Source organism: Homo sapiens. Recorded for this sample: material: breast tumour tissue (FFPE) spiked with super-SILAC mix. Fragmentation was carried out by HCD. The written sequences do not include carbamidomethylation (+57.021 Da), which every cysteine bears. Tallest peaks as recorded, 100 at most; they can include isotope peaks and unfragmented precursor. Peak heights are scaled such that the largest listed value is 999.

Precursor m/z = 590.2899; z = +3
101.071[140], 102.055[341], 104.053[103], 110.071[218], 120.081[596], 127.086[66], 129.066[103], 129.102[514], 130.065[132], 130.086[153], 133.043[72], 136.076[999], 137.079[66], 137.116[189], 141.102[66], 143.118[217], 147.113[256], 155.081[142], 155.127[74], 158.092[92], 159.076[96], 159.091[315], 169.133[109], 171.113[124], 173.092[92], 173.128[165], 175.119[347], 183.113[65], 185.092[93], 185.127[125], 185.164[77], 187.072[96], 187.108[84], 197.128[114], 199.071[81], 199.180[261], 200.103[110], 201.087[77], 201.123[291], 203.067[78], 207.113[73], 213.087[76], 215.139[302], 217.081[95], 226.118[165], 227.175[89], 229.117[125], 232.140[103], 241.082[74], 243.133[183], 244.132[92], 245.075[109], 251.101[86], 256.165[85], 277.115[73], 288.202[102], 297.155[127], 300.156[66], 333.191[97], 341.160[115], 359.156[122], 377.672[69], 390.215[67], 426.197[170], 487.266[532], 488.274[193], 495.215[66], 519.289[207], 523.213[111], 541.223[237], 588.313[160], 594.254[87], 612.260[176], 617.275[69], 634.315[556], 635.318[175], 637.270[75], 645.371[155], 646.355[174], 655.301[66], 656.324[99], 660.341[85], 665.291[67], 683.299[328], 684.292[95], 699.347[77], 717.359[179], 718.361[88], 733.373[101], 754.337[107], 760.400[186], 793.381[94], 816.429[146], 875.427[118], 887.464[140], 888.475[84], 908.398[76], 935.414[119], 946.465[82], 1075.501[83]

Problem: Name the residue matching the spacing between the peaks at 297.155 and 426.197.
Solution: The residue mass of glutamate (E) is 129.043, which matches the gap of 129.042.

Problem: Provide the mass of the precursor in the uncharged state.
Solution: Subtract 1.00728 from the m/z and multiply the result by 3: 1767.848 Da.

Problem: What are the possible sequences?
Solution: {"PGAAEDAAAQAVETPGWK": "secure"}

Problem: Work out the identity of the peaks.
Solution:
  101.071 Q immonium
  102.055 E immonium
  127.086 a2
  129.102 y1-H2O
  130.086 y1-NH3
  147.113 y1
  155.081 b2
  159.091 W immonium
  200.103 internal-GAA
  226.118 b3
  297.155 b4
  300.156 internal-AVE
  333.191 y2
  341.160 internal-PGW
  390.215 y3
  426.197 b5
  487.266 y4
  488.274 y4 13C
  523.213 b6-H2O
  541.223 b6
  588.313 y5
  594.254 b7-H2O
  612.260 b7
  655.301 a8
  665.291 b8-H2O
  683.299 b8
  699.347 y6-H2O
  717.359 y6
  718.361 y6 13C
  754.337 b9
  816.429 y7
  887.464 y8
  888.475 y8 13C
  935.414 b11-H2O

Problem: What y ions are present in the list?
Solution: y1, y2, y3, y4, y5, y6, y7 and y8.

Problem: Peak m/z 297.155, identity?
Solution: That's b4 at m/z 297.155, in other words the first 4 residues (PGAA), charge 1+.